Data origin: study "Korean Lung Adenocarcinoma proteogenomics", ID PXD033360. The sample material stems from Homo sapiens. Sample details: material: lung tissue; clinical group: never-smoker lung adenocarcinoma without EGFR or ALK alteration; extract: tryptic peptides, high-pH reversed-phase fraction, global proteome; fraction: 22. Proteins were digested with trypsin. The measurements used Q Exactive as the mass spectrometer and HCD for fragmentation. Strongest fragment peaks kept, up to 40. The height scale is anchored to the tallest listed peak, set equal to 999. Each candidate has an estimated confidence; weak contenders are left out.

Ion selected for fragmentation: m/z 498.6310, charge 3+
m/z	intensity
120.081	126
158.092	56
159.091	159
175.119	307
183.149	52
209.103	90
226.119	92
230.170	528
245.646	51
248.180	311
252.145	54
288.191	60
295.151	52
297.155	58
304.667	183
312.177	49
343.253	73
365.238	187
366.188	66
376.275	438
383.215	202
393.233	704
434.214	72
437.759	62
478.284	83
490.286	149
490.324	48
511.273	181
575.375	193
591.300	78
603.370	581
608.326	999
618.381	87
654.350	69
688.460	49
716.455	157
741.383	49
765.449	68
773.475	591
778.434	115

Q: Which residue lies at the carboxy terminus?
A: Residue: arginine (R).

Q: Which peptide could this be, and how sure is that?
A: (+229.16)-YPILGIPQAHR (0.99)

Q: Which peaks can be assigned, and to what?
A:
ion	m/z
y1	175.119
y2	312.177
y3	383.215
y4	511.273
y5	608.326
y5²⁺	304.667
y7	778.434
b1	393.233
b2	490.286
b3	603.370
b4	716.455
b5	773.475
y1-NH3	158.092
y2-NH3	295.151
y3-NH3	366.188
y5-NH3	591.300
a1	365.238
a3	575.375
a4	688.460
int. AH	209.103
int. PQ	226.119
int. PQA	297.155
int. PQAH	434.214
intact tag	230.170

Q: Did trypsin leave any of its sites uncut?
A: None present.

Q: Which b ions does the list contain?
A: b1, b2, b3, b4 and b5.

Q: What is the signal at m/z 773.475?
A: At m/z 773.475 the ion is b5, which denotes the first 5 residues (YPILG), charge 1+.

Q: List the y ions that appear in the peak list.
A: y1, y2, y3, y4, y5 and y7.